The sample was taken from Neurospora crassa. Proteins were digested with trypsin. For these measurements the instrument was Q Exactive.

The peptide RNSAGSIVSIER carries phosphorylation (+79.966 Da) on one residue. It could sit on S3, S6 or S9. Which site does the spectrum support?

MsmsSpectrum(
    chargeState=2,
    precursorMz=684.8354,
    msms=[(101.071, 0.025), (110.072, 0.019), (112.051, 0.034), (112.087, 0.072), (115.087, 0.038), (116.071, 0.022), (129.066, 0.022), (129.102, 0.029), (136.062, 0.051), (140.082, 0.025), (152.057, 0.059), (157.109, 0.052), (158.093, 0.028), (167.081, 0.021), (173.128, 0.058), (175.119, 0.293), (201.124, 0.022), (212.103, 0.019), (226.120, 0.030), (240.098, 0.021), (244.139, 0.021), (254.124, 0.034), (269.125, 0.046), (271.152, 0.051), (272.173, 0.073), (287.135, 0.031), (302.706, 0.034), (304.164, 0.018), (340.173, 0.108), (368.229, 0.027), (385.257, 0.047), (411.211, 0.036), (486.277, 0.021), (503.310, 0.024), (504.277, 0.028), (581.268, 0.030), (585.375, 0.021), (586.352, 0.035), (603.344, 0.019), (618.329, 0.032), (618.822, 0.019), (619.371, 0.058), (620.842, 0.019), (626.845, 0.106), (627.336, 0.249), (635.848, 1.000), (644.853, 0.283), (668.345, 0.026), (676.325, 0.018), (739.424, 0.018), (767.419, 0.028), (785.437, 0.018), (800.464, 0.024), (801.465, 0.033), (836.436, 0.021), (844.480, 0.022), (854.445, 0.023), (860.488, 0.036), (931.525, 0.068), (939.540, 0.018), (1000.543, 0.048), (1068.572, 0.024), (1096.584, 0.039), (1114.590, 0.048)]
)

The peptide is RNS(ph)AGSIVSIER, with the modification on S3. y8 at 860.488 and y9 at 931.525 can be explained by S3 but not by S6. Localization to S3 is in line with y4 at 504.277, y8 at 860.488 and y9 at 931.525; localization to S9 is not.

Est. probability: 99%
Ions assigned:
* 635.848 = p-H3PO4^2
* 175.119 = y1
* 340.173 = b3-H3PO4
* 112.087 = Imm-R-NH3
* 931.525 = y9
* 173.128 = int(SI-CO)
* 157.109 = y1-H2O
* 271.152 = b2
* 1000.543 = y10-H3PO4
* 1114.590 = y11-H3PO4
* 1096.584 = b11-H3PO4
* 860.488 = y8
* 411.211 = b4-H3PO4
* 254.124 = b2-NH3
* 287.135 = y2-NH3
* 158.093 = y1-NH3
* 767.419 = b8-H3PO4
* 504.277 = y4
* 668.345 = b7-H3PO4
* 101.071 = int(AG-CO)
* 854.445 = b9-H3PO4
* 201.124 = int(SI)
* 129.066 = int(AG)
* 603.344 = y5
* 304.164 = y2
* 676.325 = p-NH3^2